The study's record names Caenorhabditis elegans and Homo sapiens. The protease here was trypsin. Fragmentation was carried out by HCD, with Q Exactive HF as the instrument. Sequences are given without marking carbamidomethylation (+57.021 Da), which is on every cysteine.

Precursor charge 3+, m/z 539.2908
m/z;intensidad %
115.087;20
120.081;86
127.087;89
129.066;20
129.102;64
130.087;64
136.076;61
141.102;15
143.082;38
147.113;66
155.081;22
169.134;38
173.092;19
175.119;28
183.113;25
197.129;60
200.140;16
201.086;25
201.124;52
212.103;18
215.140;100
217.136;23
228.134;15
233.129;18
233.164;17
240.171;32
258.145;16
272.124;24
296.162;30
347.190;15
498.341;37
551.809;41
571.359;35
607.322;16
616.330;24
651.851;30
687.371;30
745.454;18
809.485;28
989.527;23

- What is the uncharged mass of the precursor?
  Mass (neutral) 1614.851 Da, computed as (m/z − 1.00728) × 3.

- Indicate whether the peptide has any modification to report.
  No reportable modification.

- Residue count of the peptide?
  14 residues long.

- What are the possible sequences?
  {"EIAAEIEDLRESLK": "firm, 99%"}

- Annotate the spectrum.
  215.140 a2, 147.113 y1, 130.087 y1-NH3, 129.102 y1-H2O, 551.809 y9 2+, 296.162 b3-H2O, 687.371 y12 2+, 651.851 y11 2+, 616.330 y10 2+, 272.124 int. AAE, 989.527 y8, 745.454 y6, 607.322 y10-H2O 2+

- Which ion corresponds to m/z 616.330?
  The signal at m/z 616.330 corresponds to y10 2+, namely the last 10 residues (EIEDLRESLK), charge 2+.

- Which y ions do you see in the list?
  y1, y6, y8, y9, y10, y11 and y12.

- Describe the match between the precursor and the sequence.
  We calculate m/z 539.2894, so the error is +2.5 ppm.

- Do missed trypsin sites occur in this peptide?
  After R10; 1 in total.